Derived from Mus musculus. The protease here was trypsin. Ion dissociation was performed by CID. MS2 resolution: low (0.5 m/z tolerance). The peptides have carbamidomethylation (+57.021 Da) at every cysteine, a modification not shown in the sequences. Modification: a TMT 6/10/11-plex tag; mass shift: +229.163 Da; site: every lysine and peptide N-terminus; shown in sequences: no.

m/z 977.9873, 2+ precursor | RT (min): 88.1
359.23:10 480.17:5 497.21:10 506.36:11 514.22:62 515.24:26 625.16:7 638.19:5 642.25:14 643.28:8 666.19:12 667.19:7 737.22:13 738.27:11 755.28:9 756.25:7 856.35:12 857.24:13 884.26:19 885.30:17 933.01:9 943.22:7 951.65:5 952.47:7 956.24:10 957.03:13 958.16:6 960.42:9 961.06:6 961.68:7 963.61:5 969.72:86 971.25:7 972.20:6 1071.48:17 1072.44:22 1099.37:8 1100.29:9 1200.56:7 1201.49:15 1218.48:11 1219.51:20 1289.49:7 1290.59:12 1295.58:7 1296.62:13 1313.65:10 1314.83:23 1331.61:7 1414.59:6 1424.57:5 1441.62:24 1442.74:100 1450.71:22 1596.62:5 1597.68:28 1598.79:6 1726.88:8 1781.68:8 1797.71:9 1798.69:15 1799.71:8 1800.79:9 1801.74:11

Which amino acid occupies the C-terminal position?
Arginine, symbol R.

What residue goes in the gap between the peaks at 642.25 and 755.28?
For a gap of 113.03, the match is leucine or isoleucine (L/I), with residue mass 113.08.

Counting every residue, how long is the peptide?
14 residues.

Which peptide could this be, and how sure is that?
EFCAFSQTLQPQNR
Certainty: very strong

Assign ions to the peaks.
359.23 [b_1+] | 497.21 [y_4-NH3+] | 506.36 [b_2+] | 514.22 [y_4+] | 515.24 [y_4+ M+1] | 625.16 [y_5-NH3+] | 638.19 [a_3+] | 642.25 [y_5+] | 666.19 [b_3+] | 737.22 [b_4+] | 755.28 [y_6+] | 856.35 [y_7+ or a_5+] | 884.26 [b_5+] | 969.72 [p-NH3++] | 971.25 [b_6+] | 1071.48 [y_9+] | 1099.37 [b_7+] | 1201.49 [y_10-NH3+] | 1218.48 [y_10+] | 1289.49 [y_11+] | 1295.58 [b_9-H2O+] | 1296.62 [b_9-NH3+] | 1313.65 [b_9+] | 1424.57 [b_10-NH3+] | 1441.62 [b_10+] | 1596.62 [y_13+]

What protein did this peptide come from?
Serine/threonine-protein phosphatase 4 regulatory subunit 3A (Ppp4r3a, Q6P2K6), residues 337 to 350; the same sequence is also encoded elsewhere (other genes: 1).

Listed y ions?
y4, y5, y6, y9, y10, y11 and y13.